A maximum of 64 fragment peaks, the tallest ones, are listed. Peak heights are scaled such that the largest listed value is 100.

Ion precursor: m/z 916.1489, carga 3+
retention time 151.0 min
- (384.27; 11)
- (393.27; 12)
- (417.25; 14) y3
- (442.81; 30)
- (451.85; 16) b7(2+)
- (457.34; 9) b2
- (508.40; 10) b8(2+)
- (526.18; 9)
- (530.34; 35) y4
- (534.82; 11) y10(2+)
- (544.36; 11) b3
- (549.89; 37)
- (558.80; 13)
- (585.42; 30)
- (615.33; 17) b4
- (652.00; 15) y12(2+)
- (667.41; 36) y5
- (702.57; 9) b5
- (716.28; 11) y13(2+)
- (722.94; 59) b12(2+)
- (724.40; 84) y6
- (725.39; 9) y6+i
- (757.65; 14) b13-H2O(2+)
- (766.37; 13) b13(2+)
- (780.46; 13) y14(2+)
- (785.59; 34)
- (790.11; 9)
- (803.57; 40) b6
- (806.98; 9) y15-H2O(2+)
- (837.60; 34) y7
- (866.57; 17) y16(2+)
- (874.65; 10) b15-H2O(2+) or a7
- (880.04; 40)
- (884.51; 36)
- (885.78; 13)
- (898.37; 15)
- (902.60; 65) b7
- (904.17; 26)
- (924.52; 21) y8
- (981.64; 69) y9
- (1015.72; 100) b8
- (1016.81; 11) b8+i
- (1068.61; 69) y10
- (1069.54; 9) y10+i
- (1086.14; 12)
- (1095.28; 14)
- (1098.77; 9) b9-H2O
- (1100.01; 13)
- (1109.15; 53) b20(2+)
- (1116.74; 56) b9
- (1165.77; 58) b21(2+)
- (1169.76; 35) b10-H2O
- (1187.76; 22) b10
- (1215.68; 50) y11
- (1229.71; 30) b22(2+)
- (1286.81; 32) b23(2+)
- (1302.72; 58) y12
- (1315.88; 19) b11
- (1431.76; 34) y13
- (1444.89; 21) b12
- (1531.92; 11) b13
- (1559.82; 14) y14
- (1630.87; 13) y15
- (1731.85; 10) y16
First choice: (tmt)-NLSASTVLTAQESFSGSLGHLQNR [99%]
Chemical formula: C114[13C]4H193N34[15N]O40; Calculated monoisotopic mass: 2745.4249 Da; Matched intensity: 79%; Protein match: Dual specificity protein kinase TTK (TTK, P33981); Protein positions: 202-225; Organism: Homo sapiens; Observed mass: 2745.425 Da; Stretches of unproven order: N1-L2

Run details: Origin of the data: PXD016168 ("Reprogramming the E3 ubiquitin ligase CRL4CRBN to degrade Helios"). Organism: Homo sapiens. Sample conditions: run type: fraction series; strain: Jurkat; material: cells; health: T-cell acute lymphoblastic leukemia cell line; time: 4 hours; tmt channels: vehicle (DMSO) x3, ALV1 1 µM, ALV2 1 µM; fraction: 16. The protease used was trypsin. Instrument used: Orbitrap Fusion Lumos. Fragmentation used: CID. MS2 resolution: low (0.5 m/z tolerance).